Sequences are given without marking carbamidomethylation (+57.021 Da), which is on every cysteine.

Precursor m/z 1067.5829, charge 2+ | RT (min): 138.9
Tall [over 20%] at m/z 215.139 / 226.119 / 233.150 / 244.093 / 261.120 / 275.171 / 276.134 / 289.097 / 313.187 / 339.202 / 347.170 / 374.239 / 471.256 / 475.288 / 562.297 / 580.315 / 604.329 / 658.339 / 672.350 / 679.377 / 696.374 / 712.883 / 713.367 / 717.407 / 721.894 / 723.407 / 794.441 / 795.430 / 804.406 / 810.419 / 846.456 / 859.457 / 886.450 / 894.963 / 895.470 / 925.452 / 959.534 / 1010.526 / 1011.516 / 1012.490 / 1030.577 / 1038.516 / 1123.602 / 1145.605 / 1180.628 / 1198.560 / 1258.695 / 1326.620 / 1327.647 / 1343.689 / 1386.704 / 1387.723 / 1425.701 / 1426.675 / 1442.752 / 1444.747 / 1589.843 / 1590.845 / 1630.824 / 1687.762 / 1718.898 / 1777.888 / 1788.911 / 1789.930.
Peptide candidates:
1. LRDPAAVASELGYVFQAITL, 99%
Calculated mass: 2133.1470 Da; Intensity explained: 36%; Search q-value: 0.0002; From protein: Uroporphyrinogen decarboxylase (Urod, G3GYQ9); Measured neutral mass: 2133.151 Da; Termini: one end was not made by the enzyme
Annotation: 233.150 is y2+; 723.407 is b7+; 794.441 is b8+; 1010.526 is b10+; 1123.602 is b11+; 1180.628 is b12+; 1343.689 is b13+; 672.350 is b13++; 1442.752 is b14+; 721.894 is b14++; 1589.843 is b15+; 795.430 is b15++; 859.457 is b16++; 1788.911 is b17+; 894.963 is b17++; 215.139 is y2-H2O+; 712.883 is b14-H2O++; 713.367 is b14-NH3++; 886.450 is b17-NH3++; 313.187 is int. QAI; 339.202 is int. PAAV; 347.170 is int. FQA; 895.470 is b17++ isotope; 1590.845 is b15+ isotope

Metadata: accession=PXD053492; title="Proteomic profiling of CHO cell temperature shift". Species: Cricetulus griseus. The proteins had been digested by trypsin. Mass spectrometer: Orbitrap Eclipse. Fragmentation method: HCD.